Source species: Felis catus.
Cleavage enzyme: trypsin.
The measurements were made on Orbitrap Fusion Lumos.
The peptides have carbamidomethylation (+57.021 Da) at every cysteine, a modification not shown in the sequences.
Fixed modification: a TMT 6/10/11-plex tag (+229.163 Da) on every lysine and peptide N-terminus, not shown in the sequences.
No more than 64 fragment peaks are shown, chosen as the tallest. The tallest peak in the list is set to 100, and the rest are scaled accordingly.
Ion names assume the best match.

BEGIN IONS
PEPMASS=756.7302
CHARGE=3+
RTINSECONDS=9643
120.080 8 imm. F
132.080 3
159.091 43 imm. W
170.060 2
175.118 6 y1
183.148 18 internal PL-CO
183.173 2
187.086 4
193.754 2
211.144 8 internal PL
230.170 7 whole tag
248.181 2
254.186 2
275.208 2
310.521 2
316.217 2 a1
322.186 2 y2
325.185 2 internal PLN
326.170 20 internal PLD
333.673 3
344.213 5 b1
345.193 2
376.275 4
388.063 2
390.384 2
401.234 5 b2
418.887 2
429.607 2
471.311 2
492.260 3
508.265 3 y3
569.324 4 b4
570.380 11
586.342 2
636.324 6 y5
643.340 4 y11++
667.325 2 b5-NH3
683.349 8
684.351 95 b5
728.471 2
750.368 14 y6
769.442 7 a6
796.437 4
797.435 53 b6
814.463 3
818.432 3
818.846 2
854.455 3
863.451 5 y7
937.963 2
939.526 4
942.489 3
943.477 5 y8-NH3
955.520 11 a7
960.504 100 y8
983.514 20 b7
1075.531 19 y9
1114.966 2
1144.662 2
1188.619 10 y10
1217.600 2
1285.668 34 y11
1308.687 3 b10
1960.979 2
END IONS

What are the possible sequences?
NGPADIWPLDPLNGAWFR - confident

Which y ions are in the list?
y1, y2, y3, y5, y6, y7, y8, y9, y10 and y11.

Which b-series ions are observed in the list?
b1, b2, b4, b5, b6, b7 and b10.

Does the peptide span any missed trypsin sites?
There are none.

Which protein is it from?
N-acylethanolamine-hydrolyzing acid amidase (NAAA, A0ABI7X3X2), residues 279 to 296.